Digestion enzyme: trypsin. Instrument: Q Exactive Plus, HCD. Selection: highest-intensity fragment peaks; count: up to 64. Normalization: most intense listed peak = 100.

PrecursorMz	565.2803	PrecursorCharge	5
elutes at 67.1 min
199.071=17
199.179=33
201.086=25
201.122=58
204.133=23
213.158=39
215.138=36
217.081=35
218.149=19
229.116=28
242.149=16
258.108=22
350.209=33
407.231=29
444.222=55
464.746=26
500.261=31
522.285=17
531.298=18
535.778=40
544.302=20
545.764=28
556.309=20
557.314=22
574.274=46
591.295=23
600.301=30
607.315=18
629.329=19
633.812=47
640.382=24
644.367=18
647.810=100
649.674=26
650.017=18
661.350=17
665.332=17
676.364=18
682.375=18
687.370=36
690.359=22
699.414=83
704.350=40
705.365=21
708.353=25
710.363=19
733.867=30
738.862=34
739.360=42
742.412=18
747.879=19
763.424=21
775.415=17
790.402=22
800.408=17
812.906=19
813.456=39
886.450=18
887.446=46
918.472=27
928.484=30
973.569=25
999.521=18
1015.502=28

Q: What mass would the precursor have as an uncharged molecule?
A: A neutral mass of 2821.365 Da follows from (m/z − 1.00728) × 5.

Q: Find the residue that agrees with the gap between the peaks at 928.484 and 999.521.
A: Observed 71.037, residue mass 71.037, matched to alanine (A).

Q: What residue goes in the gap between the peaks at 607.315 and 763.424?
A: Subtraction gives 156.109, which matches the residue mass of arginine (R) (156.101).

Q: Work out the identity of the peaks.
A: 199.071 SE-H2O internal, 201.086 EA internal, 201.122 LS internal, 204.133 y2, 213.158 b2, 217.081 SE internal, 258.108 EQ internal, 350.209 y6(2+), 407.231 y7(2+), 464.746 y8(2+), 500.261 y9(2+), 535.778 y10(2+), 545.764 b9(2+), 574.274 b10(2+), 591.295 y11-H2O(2+), 600.301 y11(2+), 607.315 b5, 647.810 b11(2+), 682.375 y6-NH3, 699.414 y6, 704.350 b12(2+), 738.862 b13-H2O(2+), 739.360 y20(3+), 747.879 b13(2+), 763.424 b6, 813.456 y7, 928.484 y8, 999.521 y9

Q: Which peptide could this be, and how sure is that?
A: VLEQHRPDDGFLSEEAADNPERLGK
Confidence in the match: 0.99

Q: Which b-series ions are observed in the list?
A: b2, b5, b6, b9, b10, b11, b12 and b13.

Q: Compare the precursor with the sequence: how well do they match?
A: Calculated m/z: 565.2799; error: +0.7 ppm.

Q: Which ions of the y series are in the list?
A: y2, y6, y7, y8, y9, y10, y11 and y20.